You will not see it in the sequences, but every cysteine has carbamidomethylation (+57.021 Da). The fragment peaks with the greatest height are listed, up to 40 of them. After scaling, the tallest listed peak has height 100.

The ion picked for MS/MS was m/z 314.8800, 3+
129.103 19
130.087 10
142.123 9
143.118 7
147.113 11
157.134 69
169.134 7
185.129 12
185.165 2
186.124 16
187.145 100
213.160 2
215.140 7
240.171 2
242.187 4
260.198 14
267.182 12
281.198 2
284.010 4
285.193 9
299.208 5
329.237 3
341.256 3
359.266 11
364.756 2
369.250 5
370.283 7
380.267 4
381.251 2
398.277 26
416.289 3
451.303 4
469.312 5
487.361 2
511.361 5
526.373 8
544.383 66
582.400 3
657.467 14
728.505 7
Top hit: TIAIGKVLK
Assignment confidence: strong
Mods: none
Elemental formula: C44H83N11O11
Calculated mass: 941.6274 Da
Precursor mass error: -9.7 ppm
Explained intensity: 83%
Cleavages seen: 7 of 8
Order not shown by the fragments: T1-I2
Matched peaks:
129.103: y1-H2O
130.087: y1-NH3
147.113: y1
157.134: internal IA-CO
185.129: internal IA
185.165: internal VL-CO
186.124: internal GK
187.145: a2
213.160: internal VL
215.140: b2
242.187: y2-H2O
260.198: y2
285.193: internal GKV
299.208: internal IGK
329.237: y6++
341.256: y3-H2O
359.266: y3
364.756: y7++
381.251: b4-H2O
398.277: internal IGKV
487.361: y4
544.383: y5
657.467: y6
728.505: y7

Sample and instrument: The sample derives from Homo sapiens. Proteolysis: trypsin. Ion dissociation was performed by HCD.